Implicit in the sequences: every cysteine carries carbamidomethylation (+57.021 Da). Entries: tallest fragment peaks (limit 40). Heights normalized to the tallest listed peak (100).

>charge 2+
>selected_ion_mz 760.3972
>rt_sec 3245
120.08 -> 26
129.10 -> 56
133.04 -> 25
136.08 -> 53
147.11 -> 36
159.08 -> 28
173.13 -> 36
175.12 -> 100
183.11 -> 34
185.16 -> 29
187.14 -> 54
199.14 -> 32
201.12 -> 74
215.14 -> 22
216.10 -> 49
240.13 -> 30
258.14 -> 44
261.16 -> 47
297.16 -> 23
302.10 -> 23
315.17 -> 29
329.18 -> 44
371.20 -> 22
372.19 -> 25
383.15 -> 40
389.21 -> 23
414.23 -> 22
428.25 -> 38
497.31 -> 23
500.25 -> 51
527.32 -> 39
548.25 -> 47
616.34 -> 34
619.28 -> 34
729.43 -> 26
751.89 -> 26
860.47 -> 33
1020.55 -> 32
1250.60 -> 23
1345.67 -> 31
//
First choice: LRDDLVVYAANDR (prob. 0.90)
Molecular formula: C65H106N20O22
Backbone bonds with an ion: 3 of 12
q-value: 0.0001
From protein: Uncharacterized protein (GL50803_009183, A8BEW2)
Protein's organism: Giardia intestinalis
Measured neutral mass: 1518.780 Da
Stretches of unproven order: L1-R2, L5-D12
Ions assigned:
mz,ion
136.08,immonium Y
175.12,y_1
500.25,b_4
751.89,parent-NH3^2
1020.55,y_9
1250.60,y_11
1345.67,b_12

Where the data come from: The sample comes from Giardia lamblia ATCC 50803. Experimental condition: material: trophozoite cells; medium: TYI-S-33; strain: WB-C6; genotype: parental, metronidazole sensitive. Peptides were produced with trypsin as the protease. Instrument and fragmentation method: Q Exactive Plus, HCD.